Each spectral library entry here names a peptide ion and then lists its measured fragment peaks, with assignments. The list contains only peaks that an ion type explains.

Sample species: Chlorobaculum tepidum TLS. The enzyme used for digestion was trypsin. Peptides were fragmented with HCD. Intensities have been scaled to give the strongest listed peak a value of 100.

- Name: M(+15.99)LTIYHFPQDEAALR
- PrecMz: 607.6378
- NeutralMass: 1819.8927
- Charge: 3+
mass/charge,RA %,Ion
185.128,6,int. AL
187.144,9,int. LT-CO
197.128,14,b2-CH4SO
215.139,10,int. LT
233.132,39,a2
261.127,15,b2
273.134,7,int. YH-CO
285.135,8,int. HF
301.131,14,int. YH
414.214,7,int. IYH
430.278,16,y4
448.199,7,int. YHF
450.234,13,y8²⁺
515.262,9,int. TIYH
559.323,15,y5
586.307,8,precursor-CH4SO³⁺
592.293,7,y10²⁺
638.327,6,b5
673.830,7,y11²⁺
674.346,18,y6
711.385,9,b6-CH4SO
780.896,13,y13²⁺
802.409,14,y7
899.462,100,y8
1019.500,7,b8
1046.531,33,y9
1183.592,7,y10
Confidence: confident

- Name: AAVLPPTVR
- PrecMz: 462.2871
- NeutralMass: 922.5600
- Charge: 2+
mass/charge,RA %,Ion
183.150,2,int. LP-CO
185.165,7,int. VL-CO
201.123,2,int. TV
211.144,3,int. LP
213.159,3,int. VL
242.150,40,b3
285.174,22,y5²⁺
296.160,1,int. PPT
375.235,3,y3
395.230,2,int. PPTV
472.288,18,y4
551.328,2,y5-H2O
552.315,8,y5-NH3
569.341,100,y5
682.424,24,y6
781.493,7,y7
Confidence: confident

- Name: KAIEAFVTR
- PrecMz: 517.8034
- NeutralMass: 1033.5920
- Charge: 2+
mass/charge,RA %,Ion
182.129,5,b2-H2O
183.113,13,b2-NH3
200.139,21,b2
201.123,8,int. VT
215.139,6,int. IE-CO
243.133,4,int. IE
259.139,5,y2-NH3
295.213,11,b3-H2O
313.224,8,b3
314.171,5,int. AIE
318.181,4,int. AFV
375.235,7,y3
509.287,5,precursor-NH3²⁺
522.303,13,y4
593.341,42,y5
704.376,6,y6-H2O
722.383,64,y6
835.467,83,y7
906.504,100,y8
Confidence: confident

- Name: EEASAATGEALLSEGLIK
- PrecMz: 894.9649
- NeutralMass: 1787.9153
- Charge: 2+
mass/charge,RA %,Ion
201.086,25,int. EA
231.097,45,a2
241.081,53,b2-H2O
258.109,28,int. GEA
259.092,84,b2
260.196,31,y2
312.119,63,b3-H2O
330.130,40,b3
359.156,20,int. EASA
387.187,33,int. LSEG
399.151,21,b4-H2O
430.302,56,y4
470.187,22,b5-H2O
559.345,19,y5
646.376,68,y6
759.458,41,y7
872.548,36,y8
943.579,58,y9
1129.641,100,y11
1230.690,92,y12
1301.732,54,y13
Confidence: confident